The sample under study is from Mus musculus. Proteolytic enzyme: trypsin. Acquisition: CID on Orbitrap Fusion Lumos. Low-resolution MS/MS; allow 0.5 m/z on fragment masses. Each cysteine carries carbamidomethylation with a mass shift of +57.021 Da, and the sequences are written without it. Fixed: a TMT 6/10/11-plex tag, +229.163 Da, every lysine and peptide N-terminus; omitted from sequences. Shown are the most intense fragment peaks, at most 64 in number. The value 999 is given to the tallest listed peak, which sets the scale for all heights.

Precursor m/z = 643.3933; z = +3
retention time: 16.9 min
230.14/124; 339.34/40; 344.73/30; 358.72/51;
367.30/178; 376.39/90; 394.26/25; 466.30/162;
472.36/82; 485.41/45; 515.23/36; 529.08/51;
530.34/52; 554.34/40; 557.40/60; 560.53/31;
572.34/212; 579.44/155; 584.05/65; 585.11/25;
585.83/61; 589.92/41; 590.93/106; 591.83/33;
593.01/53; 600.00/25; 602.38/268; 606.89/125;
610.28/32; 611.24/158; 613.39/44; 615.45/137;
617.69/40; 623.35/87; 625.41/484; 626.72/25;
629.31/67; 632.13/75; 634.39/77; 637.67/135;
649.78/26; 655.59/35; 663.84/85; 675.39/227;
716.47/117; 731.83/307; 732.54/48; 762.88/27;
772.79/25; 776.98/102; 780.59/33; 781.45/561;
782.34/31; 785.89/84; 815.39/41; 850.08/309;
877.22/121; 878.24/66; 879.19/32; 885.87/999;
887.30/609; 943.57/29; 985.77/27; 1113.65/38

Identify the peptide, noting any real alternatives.
HVLHVQLNRPEK
Estimated confidence: 0.99
Next best: none close

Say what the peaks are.
339.34 [a1+] | 358.72 [b4++] | 367.30 [b1+] | 376.39 [y1+] | 466.30 [b2+] | 472.36 [b6++] | 529.08 [b7++] | 557.40 [y7++] | 579.44 [b3+] | 585.83 [b8++] | 602.38 [y3+] | 606.89 [y8++] | 637.67 [parent-H2O+++] | 663.84 [b9++] | 675.39 [y9++] | 716.47 [b4+] | 731.83 [y10++] | 776.98 [b11++] | 781.45 [y11++] | 943.57 [b6+] | 985.77 [y6+] | 1113.65 [y7+]